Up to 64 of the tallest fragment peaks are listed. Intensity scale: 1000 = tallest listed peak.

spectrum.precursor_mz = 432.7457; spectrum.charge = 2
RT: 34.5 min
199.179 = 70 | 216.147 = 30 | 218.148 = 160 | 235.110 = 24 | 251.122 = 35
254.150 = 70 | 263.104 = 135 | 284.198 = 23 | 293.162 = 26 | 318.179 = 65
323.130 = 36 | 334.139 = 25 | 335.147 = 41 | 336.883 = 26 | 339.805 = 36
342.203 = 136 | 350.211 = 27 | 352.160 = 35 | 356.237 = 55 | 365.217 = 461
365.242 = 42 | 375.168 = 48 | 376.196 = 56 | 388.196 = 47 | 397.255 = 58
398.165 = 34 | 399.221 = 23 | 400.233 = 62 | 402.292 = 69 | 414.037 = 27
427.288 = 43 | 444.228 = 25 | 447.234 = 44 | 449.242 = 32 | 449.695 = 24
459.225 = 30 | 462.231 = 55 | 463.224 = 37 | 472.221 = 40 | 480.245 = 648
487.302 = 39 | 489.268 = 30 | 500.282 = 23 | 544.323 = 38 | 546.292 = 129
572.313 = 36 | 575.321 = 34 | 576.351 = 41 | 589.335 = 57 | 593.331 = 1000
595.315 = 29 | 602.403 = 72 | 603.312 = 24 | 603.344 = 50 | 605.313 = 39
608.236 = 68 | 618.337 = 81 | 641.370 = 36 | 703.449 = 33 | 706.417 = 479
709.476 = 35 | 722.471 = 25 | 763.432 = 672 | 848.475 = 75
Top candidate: TGLIDFAK
Probability: 99%
Alternative assignments: none in contention
Modifications: none; Formula: C40H65N9O12; Monoisotopic mass: 863.4753 Da; Precursor mass error: +1.8 ppm; Share of listed intensity explained: 66%; Cleavages seen: 6 of 7; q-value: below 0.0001; Source protein: Bifunctional purine biosynthesis protein PurH (purH, Q57B71); Protein positions: 27-34; Order taken from the database: A7-K8
Ion assignments:
218.148	y2
235.110	internal-DF-28
254.150	b3-18
263.104	internal-DF
284.198	internal-GLI
334.139	internal-DFA
342.203	internal-LID
365.217	y3
399.221	internal-GLID
462.231	y4-18
463.224	y4-17
480.245	y4
489.268	internal-LIDF
575.321	y5-18
593.331	y5
706.417	y6
763.432	y7

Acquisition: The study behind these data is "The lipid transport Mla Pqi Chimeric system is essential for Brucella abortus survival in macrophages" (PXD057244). The sample under study is from Brucella abortus. The sample: material: cell lysate; extract: Strep-tag affinity pull-down of MpcA (MagStrep XT beads). Protease for the digest: trypsin. The instrument in this experiment was timsTOF Pro.